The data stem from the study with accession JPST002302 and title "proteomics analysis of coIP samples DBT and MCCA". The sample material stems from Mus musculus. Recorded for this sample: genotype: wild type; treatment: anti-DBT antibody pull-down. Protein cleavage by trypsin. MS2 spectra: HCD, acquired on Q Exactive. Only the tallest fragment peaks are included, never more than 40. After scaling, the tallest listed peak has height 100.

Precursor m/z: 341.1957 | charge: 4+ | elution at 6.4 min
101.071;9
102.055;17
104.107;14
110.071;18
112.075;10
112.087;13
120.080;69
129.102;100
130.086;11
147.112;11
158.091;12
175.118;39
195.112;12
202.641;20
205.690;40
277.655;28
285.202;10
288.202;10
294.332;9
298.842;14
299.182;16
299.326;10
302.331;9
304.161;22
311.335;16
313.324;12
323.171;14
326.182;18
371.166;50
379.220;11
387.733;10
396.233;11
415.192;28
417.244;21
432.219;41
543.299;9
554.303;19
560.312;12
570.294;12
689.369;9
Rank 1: RKFEQLKQER
Confidence: 98%
Monoisotopic mass: 1360.7575 Da
Precursor error: -2.8 ppm
Share of listed intensity explained: 36%
Cleavages seen: 6 of 9
Protein: Polyadenylate-binding protein (Pabpc4, Q6PHQ9)
Residues: 278-287
Order not fixed by the main ion series: R1-K2, F3-Q5
Peaks accounted for:
101.071;9 [imm. Q]
102.055;17 [imm. E]
104.107;14 [?]
110.071;18 [?]
112.075;10 [?]
112.087;13 [imm. R-NH3]
120.080;69 [imm. F]
129.102;100 [?]
130.086;11 [?]
147.112;11 [?]
158.091;12 [y1-NH3]
175.118;39 [y1]
195.112;12 [?]
202.641;20 [?]
205.690;40 [?]
277.655;28 [?]
285.202;10 [b2]
288.202;10 [?]
294.332;9 [?]
298.842;14 [?]
299.182;16 [?]
299.326;10 [?]
302.331;9 [?]
304.161;22 [y2]
311.335;16 [?]
313.324;12 [?]
323.171;14 [?]
326.182;18 [?]
371.166;50 [?]
379.220;11 [?]
387.733;10 [?]
396.233;11 [?]
415.192;28 [y3-NH3]
417.244;21 [?]
432.219;41 [y3]
543.299;9 [b4-H2O]
554.303;19 [?]
560.312;12 [y4]
570.294;12 [?]
689.369;9 [b5]